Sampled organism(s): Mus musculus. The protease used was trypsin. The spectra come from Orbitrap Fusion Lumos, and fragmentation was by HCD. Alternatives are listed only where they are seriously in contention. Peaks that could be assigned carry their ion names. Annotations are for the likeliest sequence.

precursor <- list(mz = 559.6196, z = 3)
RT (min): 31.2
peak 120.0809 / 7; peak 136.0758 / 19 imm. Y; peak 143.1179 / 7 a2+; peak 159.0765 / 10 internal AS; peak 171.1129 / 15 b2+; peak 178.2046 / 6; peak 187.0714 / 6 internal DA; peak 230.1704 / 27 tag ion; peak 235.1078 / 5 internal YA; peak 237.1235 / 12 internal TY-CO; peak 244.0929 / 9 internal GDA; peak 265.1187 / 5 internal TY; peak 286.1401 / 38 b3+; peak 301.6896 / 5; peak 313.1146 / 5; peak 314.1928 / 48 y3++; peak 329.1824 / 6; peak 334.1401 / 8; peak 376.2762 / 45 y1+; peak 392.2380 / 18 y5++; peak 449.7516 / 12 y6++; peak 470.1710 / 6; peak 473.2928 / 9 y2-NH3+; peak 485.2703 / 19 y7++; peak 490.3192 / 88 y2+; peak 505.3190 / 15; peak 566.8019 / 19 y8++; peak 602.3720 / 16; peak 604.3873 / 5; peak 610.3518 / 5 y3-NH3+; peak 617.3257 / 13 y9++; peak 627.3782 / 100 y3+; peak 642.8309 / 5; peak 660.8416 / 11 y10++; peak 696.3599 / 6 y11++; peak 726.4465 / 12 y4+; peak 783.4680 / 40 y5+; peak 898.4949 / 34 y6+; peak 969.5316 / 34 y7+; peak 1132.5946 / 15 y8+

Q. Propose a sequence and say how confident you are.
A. LGDASTYADGVHNK[TMT6plex] - 0.99

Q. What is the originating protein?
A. Apolipoprotein A-IV (Apoa4, P06728), residues 66 to 79.

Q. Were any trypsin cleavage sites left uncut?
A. It has none.

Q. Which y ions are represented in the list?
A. y1, y2, y3, y4, y5, y6, y7, y8, y9, y10 and y11.

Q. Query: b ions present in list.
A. b2 and b3.